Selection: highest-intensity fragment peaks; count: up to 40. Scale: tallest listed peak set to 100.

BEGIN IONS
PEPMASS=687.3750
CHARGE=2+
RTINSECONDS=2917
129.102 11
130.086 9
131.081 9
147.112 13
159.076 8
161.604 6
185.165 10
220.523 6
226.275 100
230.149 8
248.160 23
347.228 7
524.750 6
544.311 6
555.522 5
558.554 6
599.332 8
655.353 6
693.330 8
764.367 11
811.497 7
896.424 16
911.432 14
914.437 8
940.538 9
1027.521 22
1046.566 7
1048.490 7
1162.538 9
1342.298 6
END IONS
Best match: SAQFEHTLIVTK
Estimated probability: 0.99
PTMs: none
Monoisotopic mass: 1372.7351 Da
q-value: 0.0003
From protein: Methionine aminopeptidase (CHLRE_06g279750v5, A8J1Z0)
Protein's organism: Chlamydomonas reinhardtii
Neutral mass: 1372.735 Da
Residues whose order the peaks leave open: S1-A2, H6-L8
Peak annotations: 129.102 y1-18 | 130.086 y1-17 | 131.081 a2 | 147.112 y1 | 159.076 b2 | 230.149 y2-18 | 248.160 y2 | 347.228 y3 | 544.311 y9^2+ | 599.332 y10-18^2+ | 811.497 y7 | 896.424 b8-18 | 914.437 b8 | 940.538 y8 | 1027.521 b9

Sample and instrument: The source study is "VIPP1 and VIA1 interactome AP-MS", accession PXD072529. Species listed for the study: Synechocystis sp. PCC 6803 and Chlamydomonas reinhardtii. The sample: extract: co-immunoprecipitation eluate, in-gel trypsin digest. Proteolysis was carried out with trypsin. The experiment used HCD for fragmentation.